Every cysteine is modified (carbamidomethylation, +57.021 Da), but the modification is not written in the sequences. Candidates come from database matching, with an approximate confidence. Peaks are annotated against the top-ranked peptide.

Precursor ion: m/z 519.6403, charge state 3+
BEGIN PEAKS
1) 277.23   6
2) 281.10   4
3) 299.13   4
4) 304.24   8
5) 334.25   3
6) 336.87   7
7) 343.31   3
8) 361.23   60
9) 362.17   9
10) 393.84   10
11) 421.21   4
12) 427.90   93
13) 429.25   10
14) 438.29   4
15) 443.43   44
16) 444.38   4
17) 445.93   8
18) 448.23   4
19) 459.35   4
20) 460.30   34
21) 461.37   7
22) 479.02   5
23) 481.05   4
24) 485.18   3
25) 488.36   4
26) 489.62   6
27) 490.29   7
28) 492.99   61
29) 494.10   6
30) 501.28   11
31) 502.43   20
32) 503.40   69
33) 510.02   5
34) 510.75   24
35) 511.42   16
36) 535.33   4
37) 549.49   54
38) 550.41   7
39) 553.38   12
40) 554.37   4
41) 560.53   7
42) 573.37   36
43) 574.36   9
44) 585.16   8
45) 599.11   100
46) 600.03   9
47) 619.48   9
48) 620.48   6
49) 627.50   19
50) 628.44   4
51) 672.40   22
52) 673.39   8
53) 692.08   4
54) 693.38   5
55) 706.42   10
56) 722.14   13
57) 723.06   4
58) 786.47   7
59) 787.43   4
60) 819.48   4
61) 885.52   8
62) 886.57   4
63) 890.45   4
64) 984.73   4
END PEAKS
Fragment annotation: y2 +ER at 304.24 | y3 +G at 361.23 | y4 +V at 460.30 | y5 +I at 573.37 | y6 +V at 672.40 | b4 at 448.23 | b8 at 786.47 | b8^2 at 393.84 | b9 +V at 885.52 | b9^2 at 443.43 | b10 +V at 984.73 | b10^2 at 492.99 | b11^2 +I at 549.49 | b12^2 +V at 599.11 | b13^2 +G at 627.50 | b14^2 +E at 692.08 | y3 iso1 at 362.17 | y4 iso1 at 461.37 | y5 iso1 at 574.36 | y6 iso1 at 673.39 | b8 iso1 at 787.43 | b9 iso1 at 886.57
Possible peptides:
  YGKVPGLAVVIVGER (99%)
Chemical formula: C72H121N19O19 | Explained intensity: 54% | Cleavages seen: 8 of 14 | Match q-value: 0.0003 | Precursor neutral mass: 1555.899 Da | Residues the ladder does not order: Y1-V4, P5-A8

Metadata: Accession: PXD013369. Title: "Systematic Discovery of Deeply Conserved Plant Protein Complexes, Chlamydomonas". Sample source (organism): Chlamydomonas reinhardtii. Sample details: run type: fraction series; strain: UTEX 2337 (cell wall-less); material: whole cells; extract: nuclear extract (CelLytic PN kit); method: size exclusion fractionation (BioSep-SEC-s4000), Orbitrap Fusion; fraction: 34. Protein cleavage by trypsin. MS2 resolution: low (0.5 m/z tolerance).